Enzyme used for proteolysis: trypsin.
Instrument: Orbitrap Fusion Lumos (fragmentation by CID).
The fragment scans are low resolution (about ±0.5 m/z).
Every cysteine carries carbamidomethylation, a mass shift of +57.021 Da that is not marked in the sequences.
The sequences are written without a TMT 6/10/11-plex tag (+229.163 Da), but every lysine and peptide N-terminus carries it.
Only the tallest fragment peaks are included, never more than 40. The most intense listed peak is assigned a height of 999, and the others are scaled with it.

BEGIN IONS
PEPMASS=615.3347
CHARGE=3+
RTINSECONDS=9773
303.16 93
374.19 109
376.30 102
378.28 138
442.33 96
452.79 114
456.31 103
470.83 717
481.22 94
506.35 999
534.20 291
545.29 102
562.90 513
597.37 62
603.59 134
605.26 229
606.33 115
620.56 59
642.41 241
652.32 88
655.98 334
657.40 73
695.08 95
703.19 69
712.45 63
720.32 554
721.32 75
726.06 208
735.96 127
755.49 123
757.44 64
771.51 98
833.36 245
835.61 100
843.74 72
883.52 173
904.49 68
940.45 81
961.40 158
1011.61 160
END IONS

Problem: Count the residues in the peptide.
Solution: 15 residues long.

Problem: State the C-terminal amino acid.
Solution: Arginine, i.e. R.

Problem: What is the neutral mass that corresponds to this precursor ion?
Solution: The calculation (m/z − 1.00728) × 3 returns 1842.982 Da.

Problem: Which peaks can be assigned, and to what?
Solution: 303.16 [y2+ +QR], 374.19 [y3+ +A], 534.20 [y4+ +C], 605.26 [y5+ +A], 720.32 [y6+ +D], 833.36 [y7+ +L], 904.49 [y8+ +A], 452.79 [y8++], 961.40 [y9+ +G], 481.22 [y9++], 545.29 [y10++ +Q], 442.33 [b2+ +LV], 642.41 [b4+ +AE], 755.49 [b5+ +L], 378.28 [b5++], 883.52 [b6+ +Q], 940.45 [b7+ +G], 470.83 [b7++], 1011.61 [b8+ +A], 506.35 [b8++], 562.90 [b9++ +L], 620.56 [b10++ +D], 655.98 [b11++ +A], 735.96 [b12++ +C], 771.51 [b13++ +A], 835.61 [b14++ +Q], 703.19 [y6-NH3+], 657.40 [y12-H2O++], 606.33 [y5+ isotope], 721.32 [y6+ isotope]

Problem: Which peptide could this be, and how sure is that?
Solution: LVAELQGALDACAQR
Assignment confidence: near certain

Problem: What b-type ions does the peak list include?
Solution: b2, b4, b5, b6, b7, b8, b9, b10, b11, b12, b13 and b14.

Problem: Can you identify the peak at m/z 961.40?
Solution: m/z 961.40 corresponds to y9+, i.e. the last 9 residues (GALDACAQR), charge 1+.